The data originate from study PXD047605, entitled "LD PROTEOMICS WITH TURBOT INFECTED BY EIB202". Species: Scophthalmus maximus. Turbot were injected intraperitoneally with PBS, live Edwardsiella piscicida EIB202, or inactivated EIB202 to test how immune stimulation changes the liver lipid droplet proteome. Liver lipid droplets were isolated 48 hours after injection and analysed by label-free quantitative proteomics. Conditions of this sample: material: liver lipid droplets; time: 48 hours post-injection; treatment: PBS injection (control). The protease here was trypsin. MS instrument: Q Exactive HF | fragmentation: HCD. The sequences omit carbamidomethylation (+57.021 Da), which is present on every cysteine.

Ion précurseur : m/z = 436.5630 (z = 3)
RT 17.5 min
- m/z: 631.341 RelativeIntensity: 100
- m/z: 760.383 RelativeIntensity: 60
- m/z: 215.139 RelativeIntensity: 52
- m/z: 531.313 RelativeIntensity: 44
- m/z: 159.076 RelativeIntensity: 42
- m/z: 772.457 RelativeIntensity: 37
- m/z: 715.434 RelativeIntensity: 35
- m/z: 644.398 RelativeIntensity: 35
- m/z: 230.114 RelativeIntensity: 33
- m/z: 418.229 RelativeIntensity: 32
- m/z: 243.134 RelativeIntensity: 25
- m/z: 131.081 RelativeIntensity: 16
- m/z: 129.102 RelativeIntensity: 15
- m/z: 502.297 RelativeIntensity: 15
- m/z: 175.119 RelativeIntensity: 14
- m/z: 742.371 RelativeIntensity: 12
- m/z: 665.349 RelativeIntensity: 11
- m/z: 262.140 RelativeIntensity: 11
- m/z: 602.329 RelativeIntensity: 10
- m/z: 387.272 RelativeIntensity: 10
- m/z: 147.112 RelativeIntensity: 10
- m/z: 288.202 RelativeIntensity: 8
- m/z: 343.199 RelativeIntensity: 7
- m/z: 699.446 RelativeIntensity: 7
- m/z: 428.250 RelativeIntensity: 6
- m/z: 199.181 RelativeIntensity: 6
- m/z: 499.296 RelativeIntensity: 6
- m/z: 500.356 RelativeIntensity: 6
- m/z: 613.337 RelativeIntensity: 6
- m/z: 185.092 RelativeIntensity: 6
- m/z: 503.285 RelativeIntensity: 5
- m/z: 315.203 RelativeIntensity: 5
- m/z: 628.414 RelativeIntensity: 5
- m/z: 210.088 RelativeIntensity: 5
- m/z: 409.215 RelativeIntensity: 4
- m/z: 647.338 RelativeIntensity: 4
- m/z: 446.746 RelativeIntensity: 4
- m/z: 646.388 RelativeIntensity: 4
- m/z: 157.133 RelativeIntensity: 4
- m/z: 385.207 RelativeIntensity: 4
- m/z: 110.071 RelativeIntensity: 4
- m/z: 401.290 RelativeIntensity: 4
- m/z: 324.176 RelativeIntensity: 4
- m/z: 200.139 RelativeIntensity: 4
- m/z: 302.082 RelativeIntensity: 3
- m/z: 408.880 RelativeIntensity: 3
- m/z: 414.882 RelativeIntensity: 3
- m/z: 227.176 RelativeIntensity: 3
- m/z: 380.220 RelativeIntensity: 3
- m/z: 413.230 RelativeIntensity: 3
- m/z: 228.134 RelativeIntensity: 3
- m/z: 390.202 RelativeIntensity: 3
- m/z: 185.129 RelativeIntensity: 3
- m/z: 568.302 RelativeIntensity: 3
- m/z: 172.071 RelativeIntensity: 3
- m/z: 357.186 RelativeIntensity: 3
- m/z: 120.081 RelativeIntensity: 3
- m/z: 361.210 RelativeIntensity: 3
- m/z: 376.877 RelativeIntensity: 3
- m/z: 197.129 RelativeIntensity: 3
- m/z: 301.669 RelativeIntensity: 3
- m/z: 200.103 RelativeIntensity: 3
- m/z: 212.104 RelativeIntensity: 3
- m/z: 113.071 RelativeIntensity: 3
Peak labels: 147.112 y1 +K, 568.302 y4 +HFH, 665.349 y5 +P, 390.202 y6++ +N, 446.746 y7++ +L, 503.285 y8++ +L, 172.071 b2 +NG, 129.102 y1-H2O, 413.230 y3-H2O, 110.071 H immonium, 120.081 F immonium
Top candidate: NGMLLNPHFHK, probability 90%
PTMs: none | Formula: C59H90N18O14S | Monoisotopic mass: 1306.6605 Da | Matched intensity: 8% | Protein's organism: Scophthalmus maximus
Probably mixed in: TGALIGVDK, charge 2, m/z 437.26; its peaks: 159.076 b2, 230.114 b3, 262.140 y2, 343.199 b4, 361.210 y3, 418.229 y4, 531.313 y5, 644.398 y6, 715.434 y7, 772.457 y8